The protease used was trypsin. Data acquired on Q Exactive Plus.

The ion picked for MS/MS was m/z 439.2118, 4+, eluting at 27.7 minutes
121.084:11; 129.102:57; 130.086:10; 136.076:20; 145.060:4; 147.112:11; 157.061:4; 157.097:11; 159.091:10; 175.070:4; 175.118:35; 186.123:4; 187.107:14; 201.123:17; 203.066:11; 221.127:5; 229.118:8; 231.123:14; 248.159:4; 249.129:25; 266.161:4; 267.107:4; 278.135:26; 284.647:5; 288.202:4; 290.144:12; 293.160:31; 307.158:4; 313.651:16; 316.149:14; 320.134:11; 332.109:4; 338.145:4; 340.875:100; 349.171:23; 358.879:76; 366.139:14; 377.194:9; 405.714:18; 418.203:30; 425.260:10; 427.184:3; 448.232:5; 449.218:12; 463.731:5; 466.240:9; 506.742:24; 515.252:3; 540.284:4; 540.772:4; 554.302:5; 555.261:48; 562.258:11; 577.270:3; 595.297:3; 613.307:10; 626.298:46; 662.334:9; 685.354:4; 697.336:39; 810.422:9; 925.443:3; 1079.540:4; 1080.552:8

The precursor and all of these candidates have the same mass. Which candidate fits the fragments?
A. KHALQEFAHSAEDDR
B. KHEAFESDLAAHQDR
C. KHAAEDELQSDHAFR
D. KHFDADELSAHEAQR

Answer: B
A count of matched b and y ions gives 3 for A, 17 for B, 3 for C and 3 for D.

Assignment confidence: 0.99
Interpreted peaks: 175.07 -> SD-CO internal, 175.12 -> y(1), 201.12 -> DL-CO internal, 203.07 -> SD internal, 229.12 -> DL internal, 266.16 -> b(2), 267.11 -> HE internal, 278.14 -> y(4)^2+, 290.14 -> y(2), 307.16 -> b(5)^2+, 313.65 -> y(5)^2+, 316.15 -> SDL internal, 320.13 -> HEA-H2O internal, 332.11 -> ESD internal, 338.15 -> HEA internal, 349.17 -> y(6)^2+, 377.19 -> b(3)-H2O, 405.71 -> y(7)^2+, 418.20 -> y(3), 448.23 -> b(4)-H2O, 449.22 -> b(4)-NH3, 466.24 -> b(4), 506.74 -> y(9)^2+, 555.26 -> y(4), 562.26 -> y(10)-H2O^2+, 595.30 -> b(5)-H2O, 613.31 -> b(5), 626.30 -> y(5), 697.34 -> y(6), 810.42 -> y(7), 925.44 -> y(8)